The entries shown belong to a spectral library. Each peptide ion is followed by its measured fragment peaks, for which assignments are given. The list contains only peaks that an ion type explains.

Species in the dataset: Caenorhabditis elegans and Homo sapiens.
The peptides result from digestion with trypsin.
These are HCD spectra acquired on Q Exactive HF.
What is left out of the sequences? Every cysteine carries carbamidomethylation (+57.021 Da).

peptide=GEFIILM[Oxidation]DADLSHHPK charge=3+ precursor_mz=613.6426
129.1024	100	y1-18
130.0863	58	y1-17
147.1129	100	y1
159.0774	71	a2
187.0712	74	b2
191.1178	40	y3^2
244.1656	92	y2
334.1403	66	b3
551.7691	22	y10-64^2
583.7667	26	y10^2
608.3095	25	y11-64^2
640.3046	41	y11^2
696.8518	25	y12^2
789.3691	45	b14-18^2
Estimated confidence: near certain, 99%

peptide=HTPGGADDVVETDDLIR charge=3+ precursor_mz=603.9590
175.1192	65	y1
201.1234	41	VE-28 internal
217.0815	12	TD internal
229.1180	34	VE internal
231.0610	19	DD internal
239.1141	37	b2
288.2021	17	y2
332.1090	13	TDD internal
398.1666	20	PGGAD internal
401.2863	44	y3
450.2099	10	b5
513.1938	61	PGGADD internal
516.3156	40	y4
521.2425	17	b6
631.3438	37	y5
636.2754	13	b7
732.3903	73	y6
751.3011	100	b8
843.4200	35	y7-18
850.3685	55	b9
861.4328	95	y7
960.5002	65	y8
Estimated confidence: near certain, 99%

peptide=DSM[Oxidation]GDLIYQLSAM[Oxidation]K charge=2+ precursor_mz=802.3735
129.1024	62	y1-18
130.0866	37	y1-17
136.0759	63	imm. Y
147.1128	66	y1
230.1501	17	y2-64
294.1481	61	y2
301.1878	23	y3-64
320.0908	60	M[Oxidation]GD internal
332.0884	35	b3-18
350.1031	31	b3
365.1856	42	y3
388.2192	50	y4-64
407.1234	28	b4
452.2174	90	y4
501.3066	38	y5-64
504.1400	42	b5-18
522.1471	37	b5
565.3057	43	y5
571.2369	20	b6-64
617.2198	22	b6-18
629.3583	18	y6-64
635.2339	33	b6
693.3659	27	y6
792.4283	100	y7-64
856.4234	99	y7
905.5119	37	y8-64
969.5077	39	y8
1018.6002	23	y9-64
1082.5896	18	y9
1190.6365	30	y11-64
Estimated confidence: near certain, 99%

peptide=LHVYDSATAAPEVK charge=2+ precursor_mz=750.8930
110.0717	15	imm. H
129.1025	19	y1-18
130.0866	9	y1-17
136.0758	10	imm. Y
147.1129	23	y1
199.1078	3	PE-28 internal
201.1241	5	EV-28 internal
209.1405	9	HV-28 internal
211.1080	4	EV-18 internal
223.1556	19	a2
227.1028	11	PE internal
229.1160	4	EV internal
237.1349	10	HV internal
240.1347	3	AAP internal
246.1815	17	y2
251.1504	100	b2
279.0975	4	YD internal
326.1714	10	PEV internal
350.2186	41	b3
472.2769	53	y4
543.3134	11	y5
614.3516	5	y6
694.3502	6	y13^2
715.3954	7	y7
873.4678	7	y9
940.4462	3	b9-18
988.4938	7	y10
1029.4957	5	b10
1151.5577	20	y11
1250.6279	16	y12
Estimated confidence: near certain, 99%

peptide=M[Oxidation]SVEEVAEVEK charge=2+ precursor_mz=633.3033
102.0555	46	imm. E
129.1024	69	y1-18
130.0864	53	y1-17
147.1129	100	y1
169.0971	20	SV-18 internal
171.0760	24	b2-64
173.0920	20	AE-28 internal
187.1077	17	SV internal
201.0872	33	AE internal
201.1231	51	VE-28 internal
207.0799	59	a2
229.1177	58	VE internal
235.0748	97	b2
258.1454	46	y2-18
259.0919	26	EE internal
270.1451	35	b3-64
276.1550	46	y2
300.1553	28	EVA internal
316.1296	28	b3-18
334.1431	73	b3
340.1510	21	VEE-18 internal
358.1629	28	VEE internal
375.2252	45	y3
429.1970	28	EEVA internal
504.2654	31	y4
575.3044	63	y5
674.3763	42	y6
803.4157	51	y7
914.4506	17	y8-18
932.4553	86	y8
1031.5288	37	y9
1118.5651	17	y10
Estimated confidence: near certain, 99%